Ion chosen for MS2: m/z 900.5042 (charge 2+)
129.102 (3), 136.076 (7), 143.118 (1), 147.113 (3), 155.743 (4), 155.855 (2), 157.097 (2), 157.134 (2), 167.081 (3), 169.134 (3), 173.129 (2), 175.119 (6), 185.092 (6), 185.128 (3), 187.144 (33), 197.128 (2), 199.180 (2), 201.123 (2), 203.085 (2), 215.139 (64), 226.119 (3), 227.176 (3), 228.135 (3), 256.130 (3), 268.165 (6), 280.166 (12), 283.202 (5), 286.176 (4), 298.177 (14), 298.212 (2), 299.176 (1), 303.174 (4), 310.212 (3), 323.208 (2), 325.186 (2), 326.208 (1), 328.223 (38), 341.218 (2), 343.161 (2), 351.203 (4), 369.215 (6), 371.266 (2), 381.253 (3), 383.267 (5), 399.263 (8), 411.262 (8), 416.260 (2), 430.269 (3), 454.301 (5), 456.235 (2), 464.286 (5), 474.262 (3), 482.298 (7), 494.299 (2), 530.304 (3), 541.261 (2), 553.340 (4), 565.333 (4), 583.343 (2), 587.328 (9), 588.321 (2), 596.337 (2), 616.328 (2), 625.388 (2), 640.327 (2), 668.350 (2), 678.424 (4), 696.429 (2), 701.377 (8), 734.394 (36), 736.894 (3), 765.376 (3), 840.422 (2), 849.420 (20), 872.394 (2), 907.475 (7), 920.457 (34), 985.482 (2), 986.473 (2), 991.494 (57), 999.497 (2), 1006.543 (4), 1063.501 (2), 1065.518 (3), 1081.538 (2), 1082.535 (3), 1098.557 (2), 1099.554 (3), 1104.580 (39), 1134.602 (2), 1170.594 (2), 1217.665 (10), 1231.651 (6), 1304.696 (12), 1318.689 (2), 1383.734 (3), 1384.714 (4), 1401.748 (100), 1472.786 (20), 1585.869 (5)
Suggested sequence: TLIAPSLLAADFGNLQR (secure)
Modified residues: none | Chemical formula: C81H134N22O24 | Theoretical neutral mass: 1798.9941 Da | Share of listed intensity explained: 81% | Bond coverage: 15 of 16 | Measured neutral mass: 1798.994 Da | Stretches of unproven order: T1-L2
Labelled peaks: 157.10 is internal PS-CO, 157.13 is internal IA-CO, 167.08 is internal PS-H2O, 173.13 is internal SL-CO, 175.12 is y1, 185.09 is internal PS, 185.13 is internal IA, 187.14 is a2, 197.13 is b2-H2O, 199.18 is internal LI-CO, 201.12 is internal SL, 215.14 is b2, 227.18 is internal LI, 228.14 is internal NL, 256.13 is internal APS, 280.17 is internal PSL-H2O, 298.18 is internal PSL, 298.21 is internal LIA, 303.17 is y2, 310.21 is b3-H2O, 328.22 is b3, 369.22 is internal IAPS, 371.27 is a4, 381.25 is b4-H2O, 399.26 is b4, 411.26 is internal PSLL, 416.26 is y3, 482.30 is internal PSLLA, 530.30 is y4, 565.33 is b6-H2O, 583.34 is b6, 587.33 is y5, 678.42 is b7-H2O, 696.43 is b7, 701.38 is y13^2, 734.39 is y6, 736.89 is y14^2, 849.42 is y7, 920.46 is y8, 991.49 is y9, 1104.58 is y10, 1217.67 is y11, 1304.70 is y12, 1383.73 is y13-H2O, 1384.71 is y13-NH3, 1401.75 is y13, 1472.79 is y14, 1585.87 is y15

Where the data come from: The sample comes from Maribacter sp. MAR_2009_72. The sample: strain: MAR_2009_72 (DSM 29384); material: cells; medium: HaHa_100V with 0.3 g/L casamino acids; treatment: galactose; dose: 2 g/L; time: harvest at OD600 0.25. Proteins were subjected to digestion with trypsin. Which instrument and fragmentation? Q Exactive HF and HCD.